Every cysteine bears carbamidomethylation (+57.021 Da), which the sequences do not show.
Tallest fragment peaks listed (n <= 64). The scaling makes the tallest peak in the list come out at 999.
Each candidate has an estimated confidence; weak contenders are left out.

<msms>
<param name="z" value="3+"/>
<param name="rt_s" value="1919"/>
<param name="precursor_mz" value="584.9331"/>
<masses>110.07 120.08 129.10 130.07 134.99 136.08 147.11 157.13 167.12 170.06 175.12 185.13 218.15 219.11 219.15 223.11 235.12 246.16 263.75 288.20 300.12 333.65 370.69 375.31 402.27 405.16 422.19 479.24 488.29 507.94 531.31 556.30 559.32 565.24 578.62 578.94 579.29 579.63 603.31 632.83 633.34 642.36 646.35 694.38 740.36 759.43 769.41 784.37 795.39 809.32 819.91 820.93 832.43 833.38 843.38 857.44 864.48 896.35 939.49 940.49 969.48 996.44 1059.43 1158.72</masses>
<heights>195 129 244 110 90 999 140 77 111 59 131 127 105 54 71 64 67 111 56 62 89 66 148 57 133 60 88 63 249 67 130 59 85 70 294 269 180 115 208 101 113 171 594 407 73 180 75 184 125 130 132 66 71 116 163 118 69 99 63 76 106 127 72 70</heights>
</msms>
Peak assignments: 147.11 = y1 +K, 218.15 = y2 +A, 402.27 = y4 +AL, 531.31 = y5 +E, 694.38 = y6 +Y, 857.44 = y7 +Y, 235.12 = b2 +PH, 809.32 = b7, 405.16 = b7 2+, 896.35 = b8 +S, 129.10 = y1-H2O, 110.07 = Imm-H, 136.08 = Imm-Y
Ranked matches:
  PHGWSEDSYYEALAK | 0.99
Modifications: none; Calculated monoisotopic mass: 1751.7791 Da; Protein match: SAP30-binding protein (SAP30BP, Q9UHR5)

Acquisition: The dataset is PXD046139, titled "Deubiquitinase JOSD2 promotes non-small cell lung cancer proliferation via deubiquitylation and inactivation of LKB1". Sample origin: Homo sapiens. Experimental condition: material: cell lysate affinity pull-down. The peptides result from digestion with trypsin. The mass spectrometer used was Q Exactive Plus, with HCD as the fragmentation method.